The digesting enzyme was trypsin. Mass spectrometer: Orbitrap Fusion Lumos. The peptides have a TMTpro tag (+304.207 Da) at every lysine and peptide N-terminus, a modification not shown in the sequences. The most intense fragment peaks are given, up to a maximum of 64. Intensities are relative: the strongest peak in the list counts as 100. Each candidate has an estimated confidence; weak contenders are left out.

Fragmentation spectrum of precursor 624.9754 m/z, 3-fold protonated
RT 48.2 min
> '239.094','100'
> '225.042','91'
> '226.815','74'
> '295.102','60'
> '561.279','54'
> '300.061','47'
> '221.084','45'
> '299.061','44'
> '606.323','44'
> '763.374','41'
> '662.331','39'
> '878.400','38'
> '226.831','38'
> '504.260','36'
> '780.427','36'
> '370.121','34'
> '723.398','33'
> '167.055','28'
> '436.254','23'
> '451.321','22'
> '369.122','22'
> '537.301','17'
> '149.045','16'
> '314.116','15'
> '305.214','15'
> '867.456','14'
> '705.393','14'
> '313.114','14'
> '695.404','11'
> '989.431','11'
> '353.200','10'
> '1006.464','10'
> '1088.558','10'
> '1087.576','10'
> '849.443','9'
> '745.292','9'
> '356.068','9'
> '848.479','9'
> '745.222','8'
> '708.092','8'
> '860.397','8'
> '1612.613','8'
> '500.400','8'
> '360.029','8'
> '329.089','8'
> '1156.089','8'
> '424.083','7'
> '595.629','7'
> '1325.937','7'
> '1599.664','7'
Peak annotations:
* 504.26 = y4
* 561.28 = y5
* 662.33 = y6
* 763.37 = y7
* 878.40 = y8
* 1006.46 = y9
* 436.25 = b1
* 537.30 = b2
* 723.40 = b4
* 780.43 = b5
* 867.46 = b6
* 860.40 = y8-H2O
* 989.43 = y9-NH3
* 606.32 = b3-H2O
* 705.39 = b4-H2O
* 849.44 = b6-H2O
* 695.40 = a4
* 305.21 = whole tag
Peptide call: MTSVGSQDTTGPMTR
Chance of being right: 99%
Modified residues: only the fixed ones
Precursor error: +0.1 ppm
Cleavages seen: 10 of 14
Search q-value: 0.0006
Residues whose order the peaks leave open: S3-V4, P12-R15